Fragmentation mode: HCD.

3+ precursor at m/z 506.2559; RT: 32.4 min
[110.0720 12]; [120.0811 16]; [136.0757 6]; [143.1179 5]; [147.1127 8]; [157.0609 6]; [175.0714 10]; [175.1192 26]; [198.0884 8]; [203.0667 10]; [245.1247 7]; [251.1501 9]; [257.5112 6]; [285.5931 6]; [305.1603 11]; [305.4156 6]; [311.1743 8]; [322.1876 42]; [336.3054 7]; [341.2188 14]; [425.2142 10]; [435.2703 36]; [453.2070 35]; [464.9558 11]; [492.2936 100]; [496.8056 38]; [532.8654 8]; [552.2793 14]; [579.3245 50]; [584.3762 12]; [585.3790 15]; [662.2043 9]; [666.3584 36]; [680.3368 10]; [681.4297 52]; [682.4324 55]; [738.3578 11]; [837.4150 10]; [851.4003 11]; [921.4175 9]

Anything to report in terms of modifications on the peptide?
None.

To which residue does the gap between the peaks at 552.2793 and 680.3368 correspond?
The observed gap, 128.0575, agrees with the residue mass of glutamine (Q), 128.0586.

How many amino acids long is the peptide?
Residues: 14.

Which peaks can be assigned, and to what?
175.12 -> y1; 322.19 -> y2; 435.27 -> y3; 492.29 -> y4; 579.32 -> y5; 666.36 -> y6; 837.42 -> y8; 203.07 -> b2; 453.21 -> b4; 552.28 -> b5; 680.34 -> b6; 851.40 -> b8; 305.16 -> y2-NH3; 175.07 -> a2; 425.21 -> a4; 251.15 -> int LH; 110.07 -> imm. H; 120.08 -> imm. F

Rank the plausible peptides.
SDLHVQGNSSGIFR
Assignment confidence: 0.99
Alternatives: none close

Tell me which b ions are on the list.
b2, b4, b5, b6 and b8.

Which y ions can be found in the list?
y1, y2, y3, y4, y5, y6 and y8.